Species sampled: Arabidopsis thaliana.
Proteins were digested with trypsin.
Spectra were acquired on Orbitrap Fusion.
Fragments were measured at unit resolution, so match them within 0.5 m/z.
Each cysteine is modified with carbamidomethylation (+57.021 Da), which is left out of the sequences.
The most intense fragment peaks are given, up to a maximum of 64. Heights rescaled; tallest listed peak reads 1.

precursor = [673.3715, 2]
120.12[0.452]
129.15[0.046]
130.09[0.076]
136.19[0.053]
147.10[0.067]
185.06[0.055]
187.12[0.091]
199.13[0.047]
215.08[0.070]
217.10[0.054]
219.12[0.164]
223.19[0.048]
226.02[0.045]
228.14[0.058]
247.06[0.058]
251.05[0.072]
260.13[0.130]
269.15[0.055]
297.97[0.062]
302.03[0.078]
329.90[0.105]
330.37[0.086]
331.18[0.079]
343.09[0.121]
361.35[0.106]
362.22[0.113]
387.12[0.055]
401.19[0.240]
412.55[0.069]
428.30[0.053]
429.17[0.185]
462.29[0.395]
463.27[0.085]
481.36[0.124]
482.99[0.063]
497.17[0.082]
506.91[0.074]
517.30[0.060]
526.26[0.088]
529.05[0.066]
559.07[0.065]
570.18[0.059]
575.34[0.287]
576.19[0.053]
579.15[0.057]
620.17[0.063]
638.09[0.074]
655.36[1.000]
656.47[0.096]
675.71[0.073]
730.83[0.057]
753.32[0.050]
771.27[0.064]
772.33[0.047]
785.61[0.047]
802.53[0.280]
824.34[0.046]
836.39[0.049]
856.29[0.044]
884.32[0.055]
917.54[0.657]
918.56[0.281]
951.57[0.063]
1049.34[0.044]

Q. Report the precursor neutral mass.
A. Neutral mass = 2 × (m/z − 1.00728) = 1344.728 Da.

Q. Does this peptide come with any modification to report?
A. Reportable modification: yes; cyclisation to pyroglutamate on the N-terminus.

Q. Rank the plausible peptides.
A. (pyro)-QAFVDQVITTIK
Match probability: 99%
Also possible: -

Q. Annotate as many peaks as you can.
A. immonium F = 120.12, y_1-18 = 129.15, y_1-17 = 130.09, y_1 = 147.10, y_2 = 260.13, y_3 = 361.35, a_4 = 401.19, b_4 = 429.17, y_4 = 462.29, y_4 isotope = 463.27, b_5-18 = 526.26, y_5 = 575.34, y_5 isotope = 576.19, b_6-17 = 655.36, b_7-18 = 753.32, b_7 = 771.27, y_7 = 802.53, b_8 = 884.32, y_8 = 917.54, y_8 isotope = 918.56

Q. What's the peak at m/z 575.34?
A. m/z 575.34, ion y_5, the last 5 residues (ITTIK), charge 1+.

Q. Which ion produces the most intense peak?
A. That peak, m/z 655.36, is b_6-17: the first 6 residues (QAFVDQ), charge 1+ after loss of ammonia.

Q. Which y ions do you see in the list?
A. y1, y2, y3, y4, y5, y7 and y8.